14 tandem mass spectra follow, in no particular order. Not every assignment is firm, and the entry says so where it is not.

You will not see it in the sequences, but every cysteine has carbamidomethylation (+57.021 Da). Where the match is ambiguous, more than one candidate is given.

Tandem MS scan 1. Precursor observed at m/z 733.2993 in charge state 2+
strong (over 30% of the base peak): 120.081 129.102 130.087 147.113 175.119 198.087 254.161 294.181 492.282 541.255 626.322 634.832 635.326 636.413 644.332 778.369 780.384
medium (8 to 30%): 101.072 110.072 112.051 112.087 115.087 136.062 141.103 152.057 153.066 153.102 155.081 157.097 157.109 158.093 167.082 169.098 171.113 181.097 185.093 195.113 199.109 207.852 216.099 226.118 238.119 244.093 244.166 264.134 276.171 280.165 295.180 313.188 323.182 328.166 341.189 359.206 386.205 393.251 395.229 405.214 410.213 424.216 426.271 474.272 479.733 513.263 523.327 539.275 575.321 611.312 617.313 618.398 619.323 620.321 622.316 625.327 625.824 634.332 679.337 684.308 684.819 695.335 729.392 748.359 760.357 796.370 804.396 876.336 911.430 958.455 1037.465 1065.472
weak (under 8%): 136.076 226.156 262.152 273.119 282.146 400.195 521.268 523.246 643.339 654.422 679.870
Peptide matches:
1. RPSS(+79.97)MPGT(+79.97)PTFK (0.70)
2. RPS(+79.97)SMPGT(+79.97)PTFK (0.25)
Identified fragments (first sequence): 112.087: R-NH3 immonium; 120.081: F immonium; 129.102: y1-H2O; 130.087: y1-NH3; 147.113: y1; 254.161: b2; 276.171: y2-H2O; 294.181: y2; 295.180: y2 M+1; 323.182: b3-H2O; 341.189: b3; 395.229: y3; 410.213: b4-H3PO4; 474.272: y4-H2O; 492.282: y4; 541.255: b5-H3PO4; 575.321: y5-H3PO4; 684.308: precursor-H3PO4++; 684.819: precursor-H3PO4++ M+1; 695.335: b7-H3PO4; 729.392: y7-H3PO4

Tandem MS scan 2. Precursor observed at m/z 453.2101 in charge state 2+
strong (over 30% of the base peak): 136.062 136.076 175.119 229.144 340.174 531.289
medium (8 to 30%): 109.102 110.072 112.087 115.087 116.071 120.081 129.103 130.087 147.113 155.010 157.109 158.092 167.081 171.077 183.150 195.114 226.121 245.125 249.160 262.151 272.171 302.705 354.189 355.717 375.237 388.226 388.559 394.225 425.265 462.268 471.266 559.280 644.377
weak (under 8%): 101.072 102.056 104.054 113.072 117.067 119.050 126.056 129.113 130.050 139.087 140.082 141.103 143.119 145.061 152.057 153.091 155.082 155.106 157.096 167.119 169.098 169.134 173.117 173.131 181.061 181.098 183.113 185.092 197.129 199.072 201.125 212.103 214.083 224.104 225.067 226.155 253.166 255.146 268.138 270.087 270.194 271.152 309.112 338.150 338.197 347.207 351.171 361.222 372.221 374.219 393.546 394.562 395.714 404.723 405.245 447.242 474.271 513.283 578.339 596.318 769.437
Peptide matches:
1. YLS(+79.97)TVSR (0.98)
Calculated monoisotopic mass: 904.4055 Da
Identified fragments: 112.087: R-NH3 immonium; 129.113: R immonium; 136.076: Y immonium; 157.109: y1-H2O; 158.092: y1-NH3; 175.119: y1; 245.125: y2-NH3; 249.160: a2; 262.151: y2; 361.222: y3; 462.268: y4; 531.289: y5-H3PO4; 644.377: y6-H3PO4

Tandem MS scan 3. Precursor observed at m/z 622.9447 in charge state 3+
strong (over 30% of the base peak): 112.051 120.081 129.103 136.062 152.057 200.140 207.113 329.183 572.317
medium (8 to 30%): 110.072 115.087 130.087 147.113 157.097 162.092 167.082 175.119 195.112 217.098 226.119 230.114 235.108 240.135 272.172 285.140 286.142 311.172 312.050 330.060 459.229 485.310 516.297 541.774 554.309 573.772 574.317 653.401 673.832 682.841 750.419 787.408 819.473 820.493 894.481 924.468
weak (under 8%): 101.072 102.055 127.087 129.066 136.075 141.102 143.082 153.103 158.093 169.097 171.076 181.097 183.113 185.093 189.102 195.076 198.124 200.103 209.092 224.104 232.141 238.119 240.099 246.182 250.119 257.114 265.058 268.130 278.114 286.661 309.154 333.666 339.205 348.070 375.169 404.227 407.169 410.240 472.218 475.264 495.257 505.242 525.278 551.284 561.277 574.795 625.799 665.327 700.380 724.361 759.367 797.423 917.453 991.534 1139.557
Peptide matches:
1. FSST(+79.97)PQSQHSQPASAAR (0.55)
2. FSSTPQS(+79.97)QHSQPASAAR (0.35)
3. FSS(+79.97)TPQSQHSQPASAAR (0.05)
Identified fragments (first sequence): 101.072: Q immonium; 110.072: H immonium; 120.081: F immonium; 158.093: y1-NH3; 175.119: y1; 207.113: a2; 217.098: b2-H2O; 230.114: int ASA; 235.108: b2; 286.661: y6++; 404.227: y4; 475.264: y5; 554.309: y6-H2O; 561.277: y11-H2O++; 572.317: y6; 625.799: y12-NH3++; 673.832: y13-H2O++; 682.841: y13++; 700.380: y7; 724.361: y14-H3PO4++; 787.408: y8; 924.468: y9; 1139.557: y11

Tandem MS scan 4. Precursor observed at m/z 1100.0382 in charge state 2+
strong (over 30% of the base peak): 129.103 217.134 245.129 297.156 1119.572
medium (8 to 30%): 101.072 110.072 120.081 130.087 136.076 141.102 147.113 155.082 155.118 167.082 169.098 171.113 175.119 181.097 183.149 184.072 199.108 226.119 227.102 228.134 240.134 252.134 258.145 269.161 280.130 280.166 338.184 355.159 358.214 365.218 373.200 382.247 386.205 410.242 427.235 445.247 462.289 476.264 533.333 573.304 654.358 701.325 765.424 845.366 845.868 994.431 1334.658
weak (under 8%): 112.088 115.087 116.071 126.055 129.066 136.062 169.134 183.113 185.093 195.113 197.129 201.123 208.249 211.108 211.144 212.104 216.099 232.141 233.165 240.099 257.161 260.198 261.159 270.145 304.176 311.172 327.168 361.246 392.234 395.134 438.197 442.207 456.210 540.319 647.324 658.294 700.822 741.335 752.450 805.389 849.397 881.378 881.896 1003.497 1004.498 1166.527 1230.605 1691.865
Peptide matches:
1. INS(+79.97)LPFLSQPQETMATTIK (0.99)
Calculated monoisotopic mass: 2198.0694 Da
Identified fragments: 101.072: Q immonium; 120.081: F immonium; 129.103: y1-H2O; 130.087: y1-NH3; 147.113: y1; 211.108: b2-NH3; 228.134: b2; 260.198: y2; 297.156: b3-H3PO4; 355.159: int PQE; 358.214: int LPF; 361.246: y3; 395.134: b3; 410.242: b4-H3PO4; 445.247: int PFLS; 456.210: int PQET; 462.289: y4; 533.333: y5; 573.304: int PFLSQ; 654.358: b6-H3PO4; 658.294: int PQETMA; 765.424: y7; 1004.498: y9-H2O; 1119.572: y10; 1230.605: y11-NH3; 1334.658: y12; 1691.865: y15

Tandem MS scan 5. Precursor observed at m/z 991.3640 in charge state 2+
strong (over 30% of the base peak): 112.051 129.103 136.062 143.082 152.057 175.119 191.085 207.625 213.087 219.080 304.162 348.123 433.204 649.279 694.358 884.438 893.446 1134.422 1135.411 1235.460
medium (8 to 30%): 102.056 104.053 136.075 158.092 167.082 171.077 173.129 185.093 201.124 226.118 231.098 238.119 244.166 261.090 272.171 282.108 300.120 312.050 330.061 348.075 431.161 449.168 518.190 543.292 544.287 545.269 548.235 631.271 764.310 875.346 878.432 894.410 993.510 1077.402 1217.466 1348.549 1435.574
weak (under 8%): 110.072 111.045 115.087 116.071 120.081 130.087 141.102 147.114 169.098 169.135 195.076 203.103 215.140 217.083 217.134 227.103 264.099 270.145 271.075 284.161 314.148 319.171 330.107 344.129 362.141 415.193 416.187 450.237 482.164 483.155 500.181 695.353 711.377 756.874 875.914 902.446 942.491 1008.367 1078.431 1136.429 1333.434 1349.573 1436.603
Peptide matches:
1. SMETSLTGS(+79.97)DEDTDEER (0.98)
Calculated monoisotopic mass: 1980.7143 Da
Identified fragments: 102.056: E immonium; 104.053: M immonium; 158.092: y1-NH3; 175.119: y1; 191.085: a2; 219.080: b2; 304.162: y2; 330.107: b3-H2O; 344.129: int MET-H2O; 348.123: b3; 362.141: int MET; 415.193: y3-H2O; 416.187: y3-NH3; 431.161: b4-H2O; 433.204: y3; 449.168: b4; 518.190: b5-H2O; 548.235: y4; 631.271: b6-H2O; 649.279: b6; 764.310: y6; 875.346: y7-H2O; 1008.367: y8; 1077.402: y9-H3PO4; 1134.422: y10-H3PO4; 1135.411: y10-H3PO4 M+1; 1136.429: y10-H3PO4 M+2; 1235.460: b12-H3PO4; 1333.434: b12; 1348.549: y12-H3PO4; 1349.573: y12-H3PO4 M+1; 1435.574: y13-H3PO4

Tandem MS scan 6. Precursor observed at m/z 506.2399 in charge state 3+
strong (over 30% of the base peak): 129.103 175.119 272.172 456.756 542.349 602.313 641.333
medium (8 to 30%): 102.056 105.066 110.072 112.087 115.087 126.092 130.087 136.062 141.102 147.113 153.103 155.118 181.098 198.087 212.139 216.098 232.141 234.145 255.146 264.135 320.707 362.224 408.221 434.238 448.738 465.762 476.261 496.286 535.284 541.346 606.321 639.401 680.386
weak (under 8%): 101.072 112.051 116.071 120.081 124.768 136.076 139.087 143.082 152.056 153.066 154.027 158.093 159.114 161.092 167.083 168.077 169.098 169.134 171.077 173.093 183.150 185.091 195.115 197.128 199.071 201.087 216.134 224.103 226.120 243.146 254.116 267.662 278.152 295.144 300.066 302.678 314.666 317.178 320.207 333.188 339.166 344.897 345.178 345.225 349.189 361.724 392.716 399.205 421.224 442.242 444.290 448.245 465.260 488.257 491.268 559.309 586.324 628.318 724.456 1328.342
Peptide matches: no reliable match

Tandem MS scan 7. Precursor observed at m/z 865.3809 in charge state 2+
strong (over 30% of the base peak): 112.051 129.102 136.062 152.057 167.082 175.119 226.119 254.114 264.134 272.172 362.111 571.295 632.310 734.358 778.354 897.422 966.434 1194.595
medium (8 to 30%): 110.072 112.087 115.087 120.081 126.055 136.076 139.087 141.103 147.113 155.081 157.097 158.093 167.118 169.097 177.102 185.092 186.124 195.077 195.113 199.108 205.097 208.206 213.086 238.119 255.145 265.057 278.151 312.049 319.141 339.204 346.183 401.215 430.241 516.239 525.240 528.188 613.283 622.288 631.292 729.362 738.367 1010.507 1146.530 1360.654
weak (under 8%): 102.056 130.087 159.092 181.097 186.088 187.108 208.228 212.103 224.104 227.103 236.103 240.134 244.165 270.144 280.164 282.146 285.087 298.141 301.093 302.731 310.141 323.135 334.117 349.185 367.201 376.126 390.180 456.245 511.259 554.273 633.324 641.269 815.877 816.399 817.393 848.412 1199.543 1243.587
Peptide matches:
1. SSPPS(+79.97)PSIYYPQGNR (0.90)
Calculated monoisotopic mass: 1728.7509 Da
Identified fragments: 112.087: R-NH3 immonium; 136.076: Y immonium; 158.093: y1-NH3; 175.119: y1; 254.114: b3-H2O; 264.134: int SPP-H2O; 282.146: int SPP; 346.183: y3; 362.111: int PPS(+79.97); 554.273: y5-NH3; 571.295: y5; 622.288: b7-H3PO4; 632.310: y11-H3PO4++; 729.362: y13-H3PO4++; 734.358: y6; 778.354: y13++; 816.399: precursor-H3PO4++; 897.422: y7; 1010.507: y8; 1194.595: y10; 1360.654: y12-H3PO4

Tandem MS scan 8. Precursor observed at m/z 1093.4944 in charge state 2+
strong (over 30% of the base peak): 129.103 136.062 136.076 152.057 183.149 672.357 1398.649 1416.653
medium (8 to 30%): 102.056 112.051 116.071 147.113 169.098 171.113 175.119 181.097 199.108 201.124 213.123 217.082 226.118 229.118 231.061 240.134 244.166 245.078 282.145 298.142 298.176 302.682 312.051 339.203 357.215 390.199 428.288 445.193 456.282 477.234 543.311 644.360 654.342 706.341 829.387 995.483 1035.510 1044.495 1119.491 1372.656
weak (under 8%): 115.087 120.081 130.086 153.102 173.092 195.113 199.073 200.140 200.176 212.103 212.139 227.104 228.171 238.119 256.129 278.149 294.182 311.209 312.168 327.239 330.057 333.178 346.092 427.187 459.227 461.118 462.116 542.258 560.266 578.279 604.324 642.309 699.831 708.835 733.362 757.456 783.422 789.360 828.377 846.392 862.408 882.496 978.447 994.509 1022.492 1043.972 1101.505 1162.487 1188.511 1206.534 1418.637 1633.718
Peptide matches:
1. KVEVSEPLSGSES(+79.97)AGATSGGEK (0.55)
2. KVEVSEPLS(+79.97)GSESAGATSGGEK (0.30)
3. KVEVSEPLSGS(+79.97)ESAGATSGGEK (0.10)
Identified fragments (first sequence): 102.056: E immonium; 129.103: y1-H2O; 130.086: y1-NH3; 147.113: y1; 200.176: a2; 228.171: b2; 298.176: int PLS; 333.178: y3; 339.203: b3-H2O; 357.215: b3; 390.199: y4; 428.288: a4; 445.193: int EVSE; 456.282: b4; 477.234: y5; 543.311: b5; 560.266: y6-H2O; 578.279: y6; 644.360: a6; 654.342: b6-H2O; 672.357: b6; 706.341: y8; 708.835: y16-H3PO4++; 846.392: y10-H3PO4; 882.496: b8; 1119.491: y13-H3PO4; 1206.534: y14-H3PO4; 1416.653: y16-H3PO4

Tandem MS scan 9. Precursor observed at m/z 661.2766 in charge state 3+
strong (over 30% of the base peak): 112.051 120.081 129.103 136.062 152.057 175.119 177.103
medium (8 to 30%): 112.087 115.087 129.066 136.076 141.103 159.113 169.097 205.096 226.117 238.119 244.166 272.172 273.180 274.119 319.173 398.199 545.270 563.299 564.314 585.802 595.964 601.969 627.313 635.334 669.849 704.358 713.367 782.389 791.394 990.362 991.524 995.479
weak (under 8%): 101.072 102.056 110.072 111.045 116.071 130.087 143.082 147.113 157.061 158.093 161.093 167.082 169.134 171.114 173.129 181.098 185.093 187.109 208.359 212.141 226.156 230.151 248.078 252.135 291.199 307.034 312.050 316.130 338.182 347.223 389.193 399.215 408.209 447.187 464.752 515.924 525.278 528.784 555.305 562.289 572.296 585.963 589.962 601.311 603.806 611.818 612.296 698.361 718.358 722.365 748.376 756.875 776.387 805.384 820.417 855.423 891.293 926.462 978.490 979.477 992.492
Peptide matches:
1. GFS(+79.97)SSS(+79.97)VNQLNRPESGR (0.80)
2. GFSS(+79.97)SS(+79.97)VNQLNRPESGR (0.10)
Identified fragments (first sequence): 101.072: Q immonium; 102.056: E immonium; 112.087: R-NH3 immonium; 120.081: F immonium; 158.093: y1-NH3; 175.119: y1; 177.103: a2; 205.096: b2; 274.119: b3-H3PO4; 319.173: y3; 408.209: y7++; 464.752: y8++; 528.784: y9++; 545.270: y5; 585.802: y10++; 635.334: y11++; 669.849: y12-H3PO4++; 713.367: y13-H3PO4++; 756.875: y14-H3PO4++

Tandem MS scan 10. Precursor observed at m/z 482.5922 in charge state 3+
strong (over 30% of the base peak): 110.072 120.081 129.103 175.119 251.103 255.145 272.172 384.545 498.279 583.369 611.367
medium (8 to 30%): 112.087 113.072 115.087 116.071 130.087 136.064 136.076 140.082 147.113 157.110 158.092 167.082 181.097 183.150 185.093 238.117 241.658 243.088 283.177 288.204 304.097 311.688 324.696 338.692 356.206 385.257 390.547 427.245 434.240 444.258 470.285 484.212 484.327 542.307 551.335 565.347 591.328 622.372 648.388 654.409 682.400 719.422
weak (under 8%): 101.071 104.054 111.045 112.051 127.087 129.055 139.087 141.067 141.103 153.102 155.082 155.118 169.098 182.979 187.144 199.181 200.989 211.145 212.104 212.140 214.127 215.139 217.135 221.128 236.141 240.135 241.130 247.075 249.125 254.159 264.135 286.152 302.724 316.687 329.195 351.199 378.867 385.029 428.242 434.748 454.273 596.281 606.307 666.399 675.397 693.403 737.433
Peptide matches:
1. RQAAAIATT(+79.97)PIPR (0.80)
2. RQAAAIAT(+79.97)TPIPR (0.20)
Identified fragments (first sequence): 101.071: Q immonium; 112.087: R-NH3 immonium; 157.110: y1-H2O; 158.092: y1-NH3; 175.119: y1; 214.127: b4++; 241.130: b5-NH3++; 241.658: y4++; 254.159: y2-H2O; 255.145: y2-NH3; 272.172: y2; 283.177: y5-H3PO4++; 356.206: b3; 385.257: y3; 427.245: b4; 428.242: b4 M+1; 470.285: a5; 498.279: b5; 565.347: y5-H3PO4; 583.369: a6; 611.367: b6; 654.409: a7; 666.399: y6-H3PO4; 682.400: b7; 737.433: y7-H3PO4

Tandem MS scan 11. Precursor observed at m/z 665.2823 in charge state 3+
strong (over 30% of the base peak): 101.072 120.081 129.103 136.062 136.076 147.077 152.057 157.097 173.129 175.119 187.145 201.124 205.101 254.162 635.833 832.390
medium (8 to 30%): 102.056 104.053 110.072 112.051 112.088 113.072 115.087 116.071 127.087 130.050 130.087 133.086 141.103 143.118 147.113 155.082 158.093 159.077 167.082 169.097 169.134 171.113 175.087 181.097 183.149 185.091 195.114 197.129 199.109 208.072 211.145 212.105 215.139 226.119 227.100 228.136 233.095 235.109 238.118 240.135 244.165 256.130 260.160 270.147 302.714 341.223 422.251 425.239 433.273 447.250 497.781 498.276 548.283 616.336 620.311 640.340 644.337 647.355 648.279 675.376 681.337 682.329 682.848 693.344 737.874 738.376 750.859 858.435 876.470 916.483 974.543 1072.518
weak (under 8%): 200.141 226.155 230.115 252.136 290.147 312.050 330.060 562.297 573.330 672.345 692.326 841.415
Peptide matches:
1. TMYDDFETPRPPS(+79.97)TTR (0.75)
2. TMYDDFETPRPPST(+79.97)TR (0.15)
3. TMYDDFETPRPPSTT(+79.97)R (0.10)
Identified fragments (first sequence): 102.056: E immonium; 104.053: M immonium; 112.088: R-NH3 immonium; 120.081: F immonium; 136.076: Y immonium; 158.093: y1-NH3; 175.119: y1; 205.101: a2; 233.095: b2; 447.250: y8-H3PO4++; 497.781: y9-H3PO4++; 498.276: y9-H3PO4++ M+1; 562.297: y10-H3PO4++; 635.833: y11-H3PO4++; 640.340: y6-H3PO4; 693.344: y12-H3PO4++; 750.859: y13-H3PO4++; 832.390: y14-H3PO4++

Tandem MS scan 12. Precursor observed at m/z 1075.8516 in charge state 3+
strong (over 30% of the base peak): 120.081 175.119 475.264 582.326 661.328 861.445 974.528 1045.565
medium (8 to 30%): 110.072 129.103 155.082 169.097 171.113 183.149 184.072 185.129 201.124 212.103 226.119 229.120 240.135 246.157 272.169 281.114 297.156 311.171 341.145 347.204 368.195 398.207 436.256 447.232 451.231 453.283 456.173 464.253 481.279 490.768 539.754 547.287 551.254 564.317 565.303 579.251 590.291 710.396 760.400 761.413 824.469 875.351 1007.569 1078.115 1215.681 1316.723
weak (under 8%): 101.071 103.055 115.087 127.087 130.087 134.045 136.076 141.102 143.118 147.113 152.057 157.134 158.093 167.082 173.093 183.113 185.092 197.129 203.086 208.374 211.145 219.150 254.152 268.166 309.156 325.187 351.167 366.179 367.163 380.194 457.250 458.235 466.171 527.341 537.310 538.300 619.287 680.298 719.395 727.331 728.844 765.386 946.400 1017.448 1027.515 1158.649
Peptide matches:
1. ALS(+79.97)NITPGADDFSNAAAGGVTGIALTVADQTAR (0.95)
Calculated monoisotopic mass: 3224.5351 Da
Identified fragments: 101.071: Q immonium; 120.081: F immonium; 127.087: int PG-CO; 143.118: int GI-CO; 155.082: int PG; 157.134: a2; 158.093: y1-NH3; 171.113: int GI; 173.093: int TA; 175.119: y1; 183.113: int VT-H2O; 185.129: b2; 201.124: int VT; 226.119: int PGA; 246.157: y2; 254.152: b3-H3PO4; 341.145: int PGAD; 347.204: y3; 368.195: b4-H3PO4; 456.173: int PGADD; 457.250: y4-H2O; 458.235: y4-NH3; 466.171: b4; 475.264: y4; 481.279: b5-H3PO4; 551.254: a5; 579.251: b5; 582.326: b6-H3PO4; 590.291: y5; 661.328: y6; 680.298: b6; 760.400: y7; 761.413: y7 M+1; 861.445: y8; 974.528: y9; 1045.565: y10; 1158.649: y11; 1215.681: y12; 1316.723: y13

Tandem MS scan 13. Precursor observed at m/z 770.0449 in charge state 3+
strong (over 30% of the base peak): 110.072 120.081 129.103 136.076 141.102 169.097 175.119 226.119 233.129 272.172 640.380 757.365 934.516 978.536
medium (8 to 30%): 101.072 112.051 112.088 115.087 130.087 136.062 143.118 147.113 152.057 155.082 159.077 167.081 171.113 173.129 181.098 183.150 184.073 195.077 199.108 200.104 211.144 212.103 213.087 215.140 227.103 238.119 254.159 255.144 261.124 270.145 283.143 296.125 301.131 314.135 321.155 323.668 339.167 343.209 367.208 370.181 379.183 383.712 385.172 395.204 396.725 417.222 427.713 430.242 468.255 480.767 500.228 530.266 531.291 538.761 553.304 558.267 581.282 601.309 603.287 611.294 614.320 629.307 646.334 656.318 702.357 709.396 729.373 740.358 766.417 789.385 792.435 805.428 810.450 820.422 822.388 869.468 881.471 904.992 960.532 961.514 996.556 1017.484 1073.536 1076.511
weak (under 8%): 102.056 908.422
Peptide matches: unassigned

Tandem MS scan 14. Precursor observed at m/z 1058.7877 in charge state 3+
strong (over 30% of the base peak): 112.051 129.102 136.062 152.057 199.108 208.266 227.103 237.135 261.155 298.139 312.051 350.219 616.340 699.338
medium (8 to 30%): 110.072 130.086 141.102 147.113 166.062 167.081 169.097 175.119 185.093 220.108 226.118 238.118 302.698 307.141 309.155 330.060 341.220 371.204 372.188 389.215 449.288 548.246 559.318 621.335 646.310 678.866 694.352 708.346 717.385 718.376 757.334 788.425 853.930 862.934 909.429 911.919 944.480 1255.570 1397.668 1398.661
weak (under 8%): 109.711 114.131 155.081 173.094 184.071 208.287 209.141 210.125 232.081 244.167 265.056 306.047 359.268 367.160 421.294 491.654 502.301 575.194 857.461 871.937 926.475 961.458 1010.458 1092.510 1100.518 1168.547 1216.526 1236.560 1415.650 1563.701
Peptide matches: no peptide assigned

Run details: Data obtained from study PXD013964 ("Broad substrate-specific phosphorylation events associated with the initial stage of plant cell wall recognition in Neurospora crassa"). The sample was obtained from Neurospora crassa. Recorded on Q Exactive.